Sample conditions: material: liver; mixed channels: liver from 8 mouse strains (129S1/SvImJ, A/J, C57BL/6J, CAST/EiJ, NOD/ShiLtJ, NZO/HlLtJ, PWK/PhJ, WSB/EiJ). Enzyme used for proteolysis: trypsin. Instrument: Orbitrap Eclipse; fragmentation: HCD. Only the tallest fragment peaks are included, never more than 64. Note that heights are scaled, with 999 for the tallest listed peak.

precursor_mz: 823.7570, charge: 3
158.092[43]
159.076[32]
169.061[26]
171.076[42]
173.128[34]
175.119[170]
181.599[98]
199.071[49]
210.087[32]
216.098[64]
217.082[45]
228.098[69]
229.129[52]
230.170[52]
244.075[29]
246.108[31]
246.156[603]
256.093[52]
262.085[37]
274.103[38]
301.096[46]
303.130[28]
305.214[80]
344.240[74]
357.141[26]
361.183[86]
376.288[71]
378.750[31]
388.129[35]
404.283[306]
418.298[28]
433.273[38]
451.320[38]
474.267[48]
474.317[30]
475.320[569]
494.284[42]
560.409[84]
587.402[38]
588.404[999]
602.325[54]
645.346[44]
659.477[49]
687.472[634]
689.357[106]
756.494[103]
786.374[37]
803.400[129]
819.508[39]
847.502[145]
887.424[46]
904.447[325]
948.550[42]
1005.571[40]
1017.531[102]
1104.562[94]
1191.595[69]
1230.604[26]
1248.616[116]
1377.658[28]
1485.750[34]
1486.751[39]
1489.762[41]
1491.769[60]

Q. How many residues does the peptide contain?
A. 21 residues in total.

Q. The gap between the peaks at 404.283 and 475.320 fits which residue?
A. Delta = 71.037; match: alanine (A) (residue mass 71.037).

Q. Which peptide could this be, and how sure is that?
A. (tmtpro)-VALVC(cam)TGSEGSSITNSQLDAR 99%

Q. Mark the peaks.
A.
158.092  y1-NH3
159.076  int(TG)
175.119  y1
199.071  int(SE-H2O)
216.098  int(TN)
217.082  int(SE)
228.098  int(TGS-H2O)
229.129  y2-NH3
244.075  int(C(cam)T-H2O)
246.108  int(TGS)
246.156  y2
256.093  int(GSE-H2O)
262.085  int(C(cam)T)
274.103  int(GSE)
303.130  int(TNS)
305.214  tag ion
361.183  y3
376.288  a1
404.283  b1
474.267  y4
475.320  b2
560.409  a3
588.404  b3
602.325  y5
659.477  a4
687.472  b4
689.357  y6
786.374  y7-NH3
803.400  y7
819.508  a5
847.502  b5
887.424  y8-NH3
904.447  y8
948.550  b6
1005.571  b7
1017.531  y9
1104.562  y10
1191.595  y11
1230.604  y12-H2O
1248.616  y12
1377.658  y13

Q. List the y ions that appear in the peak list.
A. y1, y2, y3, y4, y5, y6, y7, y8, y9, y10, y11, y12 and y13.

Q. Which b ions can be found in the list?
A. b1, b2, b3, b4, b5, b6 and b7.

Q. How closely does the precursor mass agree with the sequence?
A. Expected m/z 823.7573; deviation -0.4 ppm.